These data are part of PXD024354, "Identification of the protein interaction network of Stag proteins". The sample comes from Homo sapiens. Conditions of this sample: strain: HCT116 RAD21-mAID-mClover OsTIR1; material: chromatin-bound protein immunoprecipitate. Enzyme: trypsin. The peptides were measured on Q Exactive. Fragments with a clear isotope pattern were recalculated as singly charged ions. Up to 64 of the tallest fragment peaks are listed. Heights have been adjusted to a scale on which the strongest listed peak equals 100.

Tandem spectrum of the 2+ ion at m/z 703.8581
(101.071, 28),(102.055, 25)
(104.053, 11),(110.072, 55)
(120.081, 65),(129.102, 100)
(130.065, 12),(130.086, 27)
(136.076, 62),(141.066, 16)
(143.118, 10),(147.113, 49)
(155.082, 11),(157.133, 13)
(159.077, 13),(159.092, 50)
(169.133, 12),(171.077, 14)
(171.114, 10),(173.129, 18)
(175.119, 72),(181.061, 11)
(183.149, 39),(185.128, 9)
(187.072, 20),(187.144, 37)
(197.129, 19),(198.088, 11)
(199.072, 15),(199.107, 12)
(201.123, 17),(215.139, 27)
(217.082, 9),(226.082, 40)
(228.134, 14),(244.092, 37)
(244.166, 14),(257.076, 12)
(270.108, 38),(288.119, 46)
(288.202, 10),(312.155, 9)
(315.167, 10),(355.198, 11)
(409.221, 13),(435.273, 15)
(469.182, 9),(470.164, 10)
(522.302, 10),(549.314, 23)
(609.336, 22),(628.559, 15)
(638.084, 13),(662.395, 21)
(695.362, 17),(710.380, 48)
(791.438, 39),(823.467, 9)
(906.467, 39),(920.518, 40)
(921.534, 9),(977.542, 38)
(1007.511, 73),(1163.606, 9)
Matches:
1) QDWGPITSISFR | firm, 99%
Chemical formula: C64H95N17O19
Share of listed intensity explained: 31%
Source protein: WD repeat-containing protein 36 (WDR36, Q8NI36)
Residues: 231-242
Organism: Homo sapiens
What each peak is: 175.119 y1+, 409.221 y3+, 522.302 y4+, 609.336 y5+, 710.380 y6+, 823.467 y7+, 920.518 y8+, 977.542 y9+, 1163.606 y10+, 244.092 b2+, 226.082 b2-H2O+, 469.182 b4-H2O+, 470.164 b4-NH3+, 101.071 a1+, 120.081 imm. F, 159.092 imm. W